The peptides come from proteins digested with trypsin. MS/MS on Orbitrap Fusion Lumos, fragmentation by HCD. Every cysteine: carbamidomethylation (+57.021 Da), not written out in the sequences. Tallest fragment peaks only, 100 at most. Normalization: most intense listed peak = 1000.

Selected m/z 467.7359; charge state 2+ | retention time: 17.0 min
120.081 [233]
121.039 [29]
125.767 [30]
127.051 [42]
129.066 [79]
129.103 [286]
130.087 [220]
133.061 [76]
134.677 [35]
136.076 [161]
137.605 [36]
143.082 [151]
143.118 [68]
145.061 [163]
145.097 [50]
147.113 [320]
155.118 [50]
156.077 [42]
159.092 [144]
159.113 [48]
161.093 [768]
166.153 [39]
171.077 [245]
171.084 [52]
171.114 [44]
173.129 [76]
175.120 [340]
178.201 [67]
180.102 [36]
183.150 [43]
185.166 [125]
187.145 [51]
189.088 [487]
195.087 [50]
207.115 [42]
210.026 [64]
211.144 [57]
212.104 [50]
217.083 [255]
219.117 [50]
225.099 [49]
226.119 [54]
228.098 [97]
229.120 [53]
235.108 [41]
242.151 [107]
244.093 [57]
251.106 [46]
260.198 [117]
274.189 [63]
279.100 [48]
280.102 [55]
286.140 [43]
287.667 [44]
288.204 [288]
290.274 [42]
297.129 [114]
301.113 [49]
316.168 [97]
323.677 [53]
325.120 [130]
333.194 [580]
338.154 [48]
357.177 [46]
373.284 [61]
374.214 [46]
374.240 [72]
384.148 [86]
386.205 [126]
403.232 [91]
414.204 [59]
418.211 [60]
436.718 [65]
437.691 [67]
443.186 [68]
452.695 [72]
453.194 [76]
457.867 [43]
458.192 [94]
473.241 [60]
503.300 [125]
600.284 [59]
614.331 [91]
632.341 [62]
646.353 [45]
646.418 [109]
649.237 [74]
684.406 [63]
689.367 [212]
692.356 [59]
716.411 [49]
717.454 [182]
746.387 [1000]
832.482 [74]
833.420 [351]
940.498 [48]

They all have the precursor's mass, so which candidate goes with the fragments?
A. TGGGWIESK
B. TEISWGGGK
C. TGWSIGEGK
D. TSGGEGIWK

Option D, TSGGEGIWK. Compare the matched b and y ions: 2 for A, 2 for B, 2 for C and 8 for D.

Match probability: 99%
Ions assigned:
internal SG-H2O: 127.051
y1-H2O: 129.103
y1-NH3: 130.087
internal GI-CO: 143.118
internal SG: 145.061
y1: 147.113
imm. W: 159.092
a2: 161.093
b2-H2O: 171.077
internal GI: 171.114
b2: 189.088
b3-H2O: 228.098
internal GGE: 244.093
internal GGEG: 301.113
y2-NH3: 316.168
y2: 333.194
internal GEGI: 357.177
y4: 503.300
y5-H2O: 614.331
y5: 632.341
y6: 689.367
y7: 746.387
y8: 833.420